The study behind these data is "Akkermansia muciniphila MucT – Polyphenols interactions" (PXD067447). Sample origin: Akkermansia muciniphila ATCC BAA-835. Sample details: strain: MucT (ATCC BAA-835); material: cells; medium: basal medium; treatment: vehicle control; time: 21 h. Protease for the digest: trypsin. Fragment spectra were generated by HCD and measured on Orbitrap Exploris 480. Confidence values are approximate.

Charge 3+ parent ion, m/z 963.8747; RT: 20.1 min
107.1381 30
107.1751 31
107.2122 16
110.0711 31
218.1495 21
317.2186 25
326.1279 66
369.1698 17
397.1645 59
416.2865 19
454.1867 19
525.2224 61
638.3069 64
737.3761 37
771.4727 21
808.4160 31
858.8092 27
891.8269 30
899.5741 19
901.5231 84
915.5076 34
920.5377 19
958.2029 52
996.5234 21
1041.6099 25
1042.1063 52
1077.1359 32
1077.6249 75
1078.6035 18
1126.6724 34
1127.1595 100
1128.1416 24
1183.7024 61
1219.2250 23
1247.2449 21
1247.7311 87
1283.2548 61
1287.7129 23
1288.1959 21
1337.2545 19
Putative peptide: MGHAGAIVAGGKGTAAAKQEALKNAGIVVAK
Confidence: 0.90
Modifications: none
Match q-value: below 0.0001
Protein match: Succinate--CoA ligase [ADP-forming] subunit alpha (sucD, B2UMH4)
Residues: 247-277
Protein's organism: Akkermansia muciniphila
Observed mass: 2888.602 Da
Order not shown by the fragments: M1-H3, G10-K12, G13-L22, N24-I27, A30-K31
Peak annotations: 110.0711 is immonium H | 218.1495 is y(2) | 317.2186 is y(3) | 326.1279 is b(3) | 369.1698 is a(4) | 397.1645 is b(4) | 416.2865 is y(4) | 454.1867 is b(5) | 525.2224 is b(6) | 638.3069 is b(7) | 737.3761 is b(8) | 771.4727 is y(8) | 808.4160 is b(9) | 899.5741 is y(9) | 920.5377 is y(19) 2+ | 958.2029 is p-NH3 3+ | 1041.6099 is y(22) 2+ | 1042.1063 is y(22) 2+ 13C | 1077.1359 is y(23) 2+ | 1126.6724 is y(24) 2+ | 1247.2449 is y(27) 2+